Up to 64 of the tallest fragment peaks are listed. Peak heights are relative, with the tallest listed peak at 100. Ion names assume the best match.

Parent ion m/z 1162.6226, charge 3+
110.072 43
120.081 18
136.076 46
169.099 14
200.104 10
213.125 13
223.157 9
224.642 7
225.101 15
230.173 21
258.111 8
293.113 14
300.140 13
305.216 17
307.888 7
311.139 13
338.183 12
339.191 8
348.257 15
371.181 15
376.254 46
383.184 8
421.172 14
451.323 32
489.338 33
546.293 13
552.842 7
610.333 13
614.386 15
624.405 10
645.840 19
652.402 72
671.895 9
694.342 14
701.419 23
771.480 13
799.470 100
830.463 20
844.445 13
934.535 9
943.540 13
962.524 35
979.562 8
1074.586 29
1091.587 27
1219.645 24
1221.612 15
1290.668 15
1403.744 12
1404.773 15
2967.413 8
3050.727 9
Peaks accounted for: 110.072: imm H; 120.081: imm F; 136.076: imm Y; 169.099: internal PA; 200.104: internal QA; 225.101: internal SH; 258.111: internal EQ; 293.113: internal YE; 300.140: internal PAM; 305.216: cleaved tag; 311.139: internal YF; 338.183: internal SHI; 348.257: a1; 376.254: b1; 421.172: internal YEQ; 451.323: y1; 489.338: b2; 614.386: y2; 624.405: a3; 652.402: b3; 701.419: y3; 771.480: a4; 799.470: b4; 830.463: y4; 934.535: a5; 943.540: y5; 962.524: b5; 1074.586: y6; 1091.587: b6; 1219.645: b7; 1290.668: b8; 1403.744: b9
Sequence: [+304.2071]-ALYFYEQAITTPAMAVSHIMLESYK[+304.2071]
Confidence: high
Also possible: -
Mods: a TMTpro tag on the N-terminus and a TMTpro tag on K25
Intensity explained: 77%
Backbone bonds with an ion: 15 of 24
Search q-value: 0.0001
Measured neutral mass: 3484.846 Da
Order taken from the database: T10-I19

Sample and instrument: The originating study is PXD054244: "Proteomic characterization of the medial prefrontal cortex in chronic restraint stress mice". Derived from Mus musculus. Sample details: material: medial prefrontal cortex. Digested with trypsin. Analysis was carried out on Orbitrap Fusion Lumos.